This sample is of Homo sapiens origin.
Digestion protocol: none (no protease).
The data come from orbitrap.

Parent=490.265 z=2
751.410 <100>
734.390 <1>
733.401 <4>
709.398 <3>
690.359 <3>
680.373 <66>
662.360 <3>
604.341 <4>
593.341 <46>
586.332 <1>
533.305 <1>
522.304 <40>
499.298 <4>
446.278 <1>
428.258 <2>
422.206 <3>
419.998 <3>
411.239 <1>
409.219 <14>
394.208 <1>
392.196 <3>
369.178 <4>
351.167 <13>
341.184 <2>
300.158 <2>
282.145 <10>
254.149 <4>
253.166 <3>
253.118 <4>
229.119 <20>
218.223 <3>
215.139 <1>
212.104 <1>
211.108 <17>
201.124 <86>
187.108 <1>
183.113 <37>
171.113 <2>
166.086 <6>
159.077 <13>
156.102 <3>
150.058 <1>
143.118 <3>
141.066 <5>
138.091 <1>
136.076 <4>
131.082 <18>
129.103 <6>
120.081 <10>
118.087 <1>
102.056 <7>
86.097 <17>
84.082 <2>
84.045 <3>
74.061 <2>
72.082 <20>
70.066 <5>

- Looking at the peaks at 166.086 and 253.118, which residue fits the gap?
  Between the peaks lies a gap of 87.032, matching serine (S), for which the residue mass is 87.032.

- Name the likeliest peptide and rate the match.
  EVASALRSF (confidence 99%)

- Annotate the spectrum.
  m/z 751.410: y7
m/z 201.124: a2
m/z 680.373: y6
m/z 593.341: y5
m/z 522.304: y4
m/z 72.082: V immonium
m/z 229.119: b2
m/z 131.082: int(AS-CO)
m/z 86.097: L/I immonium
m/z 211.108: b2-H2O
m/z 409.219: y3
m/z 159.077: int(AS)
m/z 120.081: F immonium
m/z 282.145: b3-H2O
m/z 102.056: a1
m/z 166.086: y1
m/z 141.066: int(AS-H2O)
m/z 369.178: b4-H2O
m/z 733.401: y7-H2O
m/z 253.118: y2
m/z 662.360: y6-H2O
m/z 392.196: y3-NH3
m/z 84.045: E-H2O immonium
m/z 709.398: b7-H2O
m/z 143.118: int(VA-CO)
m/z 171.113: int(VA)
m/z 300.158: b3
m/z 734.390: y7-NH3

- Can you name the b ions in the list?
  b2 and b3.

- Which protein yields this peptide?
  Autophagy-related protein 9A (ATG9A, Q7Z3C6), residues 647 to 655.

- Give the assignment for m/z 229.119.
  It is b2 at m/z 229.119: the first 2 residues (EV), charge 1+.